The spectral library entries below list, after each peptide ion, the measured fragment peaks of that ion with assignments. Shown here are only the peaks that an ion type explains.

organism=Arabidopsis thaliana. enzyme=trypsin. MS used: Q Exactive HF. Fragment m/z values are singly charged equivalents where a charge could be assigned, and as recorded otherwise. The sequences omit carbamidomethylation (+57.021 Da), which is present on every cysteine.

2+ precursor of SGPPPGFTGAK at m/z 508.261
74.061	1	immonium T
84.081	7	immonium K-NH3
117.066	1	a2
120.081	2	immonium F
127.087	4	internal-GP-CO
129.102	13	y1-H2O
130.086	5	y1-NH3
145.061	5	b2
147.113	9	y1
155.081	5	internal-GP
167.118	2	internal-PP-CO
195.111	4	internal-PP
218.150	1	y2
224.103	2	b3-H2O
242.114	12	b3
275.174	2	y3
376.220	1	y4
580.306	3	y6
677.362	44	y7
756.404	2	y8-H2O
774.415	100	y8
871.467	91	y9
Estimated probability: 90%